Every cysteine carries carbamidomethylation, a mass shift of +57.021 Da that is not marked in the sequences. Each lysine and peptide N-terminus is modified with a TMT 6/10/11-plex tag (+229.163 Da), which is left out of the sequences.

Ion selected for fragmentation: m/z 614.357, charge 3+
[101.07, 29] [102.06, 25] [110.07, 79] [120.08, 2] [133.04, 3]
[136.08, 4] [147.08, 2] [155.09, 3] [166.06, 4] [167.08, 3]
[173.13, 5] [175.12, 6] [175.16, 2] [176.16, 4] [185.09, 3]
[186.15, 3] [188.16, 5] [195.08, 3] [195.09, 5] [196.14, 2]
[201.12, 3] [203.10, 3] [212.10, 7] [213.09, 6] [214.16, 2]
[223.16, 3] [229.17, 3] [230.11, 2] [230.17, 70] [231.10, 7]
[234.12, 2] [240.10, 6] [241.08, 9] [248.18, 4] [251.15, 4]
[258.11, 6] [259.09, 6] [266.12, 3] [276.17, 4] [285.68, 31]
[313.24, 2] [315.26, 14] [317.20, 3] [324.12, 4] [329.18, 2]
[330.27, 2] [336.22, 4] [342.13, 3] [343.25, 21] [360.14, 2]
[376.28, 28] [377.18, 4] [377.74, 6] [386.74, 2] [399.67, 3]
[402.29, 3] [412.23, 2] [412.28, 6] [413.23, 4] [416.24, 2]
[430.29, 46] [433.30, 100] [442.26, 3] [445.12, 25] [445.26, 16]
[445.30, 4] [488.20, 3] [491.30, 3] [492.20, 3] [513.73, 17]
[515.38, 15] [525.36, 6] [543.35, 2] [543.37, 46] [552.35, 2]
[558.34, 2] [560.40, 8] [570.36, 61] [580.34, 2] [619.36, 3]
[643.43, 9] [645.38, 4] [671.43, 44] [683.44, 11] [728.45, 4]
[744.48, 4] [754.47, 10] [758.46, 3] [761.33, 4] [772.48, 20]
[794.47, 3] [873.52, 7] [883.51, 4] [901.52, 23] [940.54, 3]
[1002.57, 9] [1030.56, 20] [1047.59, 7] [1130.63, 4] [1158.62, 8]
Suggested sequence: ISIQTEEQIHGK 0.99
PTMs: only the fixed ones
Formula: C75[13C]8H139N19[15N]2O25
Calculated mass: 1840.0460 Da
Intensity explained: 80%
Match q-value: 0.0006
From protein: Semenogelin-2 (SEMG2, Q02383)
Protein's organism: Homo sapiens
Precursor neutral mass: 1840.049 Da
Residues the ladder does not order: none
What each peak is:
* 101.07 = immonium Q
* 102.06 = immonium E
* 110.07 = immonium H
* 173.13 = int. SI-CO
* 195.09 = int. HG
* 201.12 = int. SI
* 203.10 = int. TE-CO
* 212.10 = int. QT-H2O
* 213.09 = int. TE-H2O
* 223.16 = int. IH-CO
* 230.11 = int. QT
* 230.17 = intact tag
* 231.10 = int. TE
* 240.10 = int. EQ-H2O
* 241.08 = int. EE-H2O
* 251.15 = int. IH
* 258.11 = int. EQ
* 259.09 = int. EE
* 285.68 = y3^2+
* 315.26 = a1
* 329.18 = int. SIQ
* 342.13 = int. TEE-H2O
* 343.25 = b1
* 360.14 = int. TEE
* 376.28 = y1
* 402.29 = a2
* 412.28 = b2-H2O
* 430.29 = b2
* 433.30 = y2
* 488.20 = int. QTEE
* 515.38 = a3
* 525.36 = b3-H2O
* 543.37 = b3
* 552.35 = y3-H2O
* 570.36 = y3
* 643.43 = a4
* 671.43 = b4
* 683.44 = y4
* 744.48 = a5
* 754.47 = b5-H2O
* 772.48 = b5
* 794.47 = y5-NH3
* 873.52 = a6
* 883.51 = b6-H2O
* 901.52 = b6
* 940.54 = y6
* 1002.57 = a7
* 1030.56 = b7
* 1130.63 = a8
* 1158.62 = b8

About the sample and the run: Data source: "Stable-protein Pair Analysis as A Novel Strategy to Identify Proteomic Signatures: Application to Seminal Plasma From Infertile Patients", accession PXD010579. The sample material stems from Homo sapiens. Recorded for this sample: material: seminal plasma. Proteolytic enzyme: trypsin. Tandem mass spectra were obtained on LTQ Orbitrap Velos by means of HCD fragmentation.